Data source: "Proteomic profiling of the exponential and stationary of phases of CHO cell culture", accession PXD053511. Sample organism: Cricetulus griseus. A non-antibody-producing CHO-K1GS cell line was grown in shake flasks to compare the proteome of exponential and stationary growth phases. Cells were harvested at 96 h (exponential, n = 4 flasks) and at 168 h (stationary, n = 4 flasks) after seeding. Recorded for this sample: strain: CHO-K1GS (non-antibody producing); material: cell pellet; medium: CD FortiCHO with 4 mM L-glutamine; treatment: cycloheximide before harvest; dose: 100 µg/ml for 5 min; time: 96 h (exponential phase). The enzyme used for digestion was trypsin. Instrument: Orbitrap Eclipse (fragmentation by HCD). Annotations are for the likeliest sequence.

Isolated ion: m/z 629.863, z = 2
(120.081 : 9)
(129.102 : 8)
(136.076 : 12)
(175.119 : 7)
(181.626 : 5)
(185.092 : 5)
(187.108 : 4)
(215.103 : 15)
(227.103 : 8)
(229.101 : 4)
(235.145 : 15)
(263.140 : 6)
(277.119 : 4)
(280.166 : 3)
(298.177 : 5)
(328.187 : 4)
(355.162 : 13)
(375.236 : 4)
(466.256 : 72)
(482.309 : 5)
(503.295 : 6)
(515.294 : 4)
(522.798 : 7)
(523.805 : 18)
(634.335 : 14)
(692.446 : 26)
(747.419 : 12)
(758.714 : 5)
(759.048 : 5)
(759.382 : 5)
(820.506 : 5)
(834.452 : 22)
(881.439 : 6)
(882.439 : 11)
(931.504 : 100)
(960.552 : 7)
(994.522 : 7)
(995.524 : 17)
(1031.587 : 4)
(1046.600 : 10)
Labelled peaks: y1 175.119, y4 482.309, y9-NH3(2+) 515.294, y9(2+) 523.805, y6 692.446, y7 820.506, y9 1046.600
Hits:
1) [Acetyl]-AVPEQPLPLPR, probability 0.90
Molecular formula: C58H95N15O16
Cleavages seen: 5 of 10
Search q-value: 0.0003
Protein match: RNA-binding region-containing protein 3 (Rnpc3, A0A061IMZ1)
Observed mass: 1257.711 Da
Order taken from the database: A1-V2, P3-E4, P6-L7, P8-P10
Another precursor seems to contribute: VDIPSLMQSIR (2+), giving b2 215.103, b3 328.187, y3 375.236, y4 503.295, y5 634.335, y6 747.419, y7 834.452, y8 931.504